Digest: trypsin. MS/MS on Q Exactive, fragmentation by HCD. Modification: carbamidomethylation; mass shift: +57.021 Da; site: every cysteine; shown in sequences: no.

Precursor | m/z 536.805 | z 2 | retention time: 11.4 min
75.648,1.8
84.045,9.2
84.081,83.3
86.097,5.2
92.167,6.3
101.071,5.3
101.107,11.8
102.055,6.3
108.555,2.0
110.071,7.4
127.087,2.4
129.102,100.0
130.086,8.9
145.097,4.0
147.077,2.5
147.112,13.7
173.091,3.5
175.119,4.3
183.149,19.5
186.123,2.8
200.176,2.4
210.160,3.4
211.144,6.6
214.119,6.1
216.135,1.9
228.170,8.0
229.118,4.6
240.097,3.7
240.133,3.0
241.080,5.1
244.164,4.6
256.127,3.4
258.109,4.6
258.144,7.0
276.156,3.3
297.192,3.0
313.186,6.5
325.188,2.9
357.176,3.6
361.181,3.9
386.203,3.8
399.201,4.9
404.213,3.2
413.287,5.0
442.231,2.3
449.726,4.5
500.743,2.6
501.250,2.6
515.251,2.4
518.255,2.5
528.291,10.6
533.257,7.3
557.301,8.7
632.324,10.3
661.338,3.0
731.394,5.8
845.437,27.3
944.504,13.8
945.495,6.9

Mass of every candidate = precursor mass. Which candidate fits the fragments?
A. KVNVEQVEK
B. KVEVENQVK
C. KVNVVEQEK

Option C, KVNVVEQEK. A count of matched b and y ions gives 7 for A, 4 for B and 9 for C.

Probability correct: 0.99
Identified fragments:
84.045 imm(E-H2O)
84.081 imm(K-NH3)
101.071 imm(Q)
101.107 a1
102.055 imm(E)
129.102 y1-H2O
130.086 y1-NH3
147.112 y1
200.176 a2
210.160 b2-H2O
211.144 b2-NH3
228.170 b2
258.144 y2-H2O
276.156 y2
313.186 int. VNV
325.188 b3-NH3
357.176 int. VEQ
386.203 y3-H2O
404.213 y3
442.231 int. NVVE
515.251 y4-H2O
528.291 precursor-NH3++
533.257 y4
632.324 y5
731.394 y6
845.437 y7
944.504 y8